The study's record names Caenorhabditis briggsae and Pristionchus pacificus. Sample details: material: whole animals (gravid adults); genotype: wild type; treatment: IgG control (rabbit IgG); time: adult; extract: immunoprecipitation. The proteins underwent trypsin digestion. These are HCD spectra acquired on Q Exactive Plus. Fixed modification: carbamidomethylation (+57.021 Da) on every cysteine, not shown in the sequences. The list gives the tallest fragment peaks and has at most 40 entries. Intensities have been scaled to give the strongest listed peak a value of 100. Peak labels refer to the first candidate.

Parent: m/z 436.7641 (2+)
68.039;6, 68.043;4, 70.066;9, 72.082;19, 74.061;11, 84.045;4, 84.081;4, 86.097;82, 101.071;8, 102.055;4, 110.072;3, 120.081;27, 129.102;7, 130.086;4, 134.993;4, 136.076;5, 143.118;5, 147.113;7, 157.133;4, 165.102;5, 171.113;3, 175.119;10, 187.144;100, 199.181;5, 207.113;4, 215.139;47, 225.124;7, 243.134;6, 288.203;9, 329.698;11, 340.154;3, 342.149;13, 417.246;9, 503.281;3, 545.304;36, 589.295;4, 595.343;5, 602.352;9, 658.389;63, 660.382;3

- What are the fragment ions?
  175.12 y1 +R
288.20 y2 +L
417.25 y3 +E
545.30 y4 +Q
658.39 y5 +I
329.70 y5 2+
215.14 b2 +TL
74.06 a1
187.14 a2
225.12 internal-EL-H2O
243.13 internal-EL
84.05 immonium E-H2O
86.10 immonium L/I
101.07 immonium Q
102.06 immonium E

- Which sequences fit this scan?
  TLIQELR
Chance of being right: 0.98

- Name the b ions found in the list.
  b2.

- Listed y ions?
  y1, y2, y3, y4 and y5.

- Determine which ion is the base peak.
  m/z: 187.144 | Ion: a2 | Description: the first 2 residues (TL), charge 1+, minus CO